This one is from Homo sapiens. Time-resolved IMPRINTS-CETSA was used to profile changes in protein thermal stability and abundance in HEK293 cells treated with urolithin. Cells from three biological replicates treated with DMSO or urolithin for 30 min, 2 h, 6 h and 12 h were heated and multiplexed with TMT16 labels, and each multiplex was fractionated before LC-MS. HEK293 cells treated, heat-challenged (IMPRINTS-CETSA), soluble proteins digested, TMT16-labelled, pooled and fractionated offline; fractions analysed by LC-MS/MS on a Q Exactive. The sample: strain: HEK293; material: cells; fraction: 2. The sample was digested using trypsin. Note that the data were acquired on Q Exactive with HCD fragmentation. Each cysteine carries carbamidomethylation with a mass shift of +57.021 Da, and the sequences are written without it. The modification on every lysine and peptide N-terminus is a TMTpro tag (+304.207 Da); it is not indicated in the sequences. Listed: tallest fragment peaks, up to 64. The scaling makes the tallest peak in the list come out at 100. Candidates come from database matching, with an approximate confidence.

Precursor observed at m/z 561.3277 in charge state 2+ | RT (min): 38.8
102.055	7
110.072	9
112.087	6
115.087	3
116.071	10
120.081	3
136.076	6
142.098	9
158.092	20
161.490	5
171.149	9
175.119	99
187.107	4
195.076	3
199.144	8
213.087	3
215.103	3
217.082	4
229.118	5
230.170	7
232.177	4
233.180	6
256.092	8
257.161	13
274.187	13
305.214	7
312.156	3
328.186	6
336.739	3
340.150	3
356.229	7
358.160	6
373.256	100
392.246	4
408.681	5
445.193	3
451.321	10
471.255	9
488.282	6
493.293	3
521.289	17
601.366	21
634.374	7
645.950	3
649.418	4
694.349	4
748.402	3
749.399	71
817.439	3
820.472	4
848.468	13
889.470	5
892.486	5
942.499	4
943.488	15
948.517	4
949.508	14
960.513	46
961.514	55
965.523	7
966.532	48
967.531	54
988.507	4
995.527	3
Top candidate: SELDVVR
Match probability: 0.98
Other contenders: n/a
Precursor mass error: -0.4 ppm
Protein match: TOM1-like protein 2 (TOM1L2, Q6ZVM7)
Position in protein: 226-232
Measured neutral mass: 1120.641 Da
Assigned peaks:
y1: 175.119
y2: 274.187
y3: 373.256
y4: 488.282
y5: 601.366
b1: 392.246
b2: 521.289
b3: 634.374
b4: 749.399
b5: 848.468
y1-NH3: 158.092
y2-NH3: 257.161
y3-NH3: 356.229
y4-NH3: 471.255
a2: 493.293
a5: 820.472
internal VV-CO: 171.149
internal DV-CO: 187.107
internal VV: 199.144
internal DV: 215.103
internal LD: 229.118
internal LDV: 328.186
internal ELD-H2O: 340.150
internal ELD: 358.160
imm(E): 102.055
imm(R-NH3): 112.087
intact tag: 305.214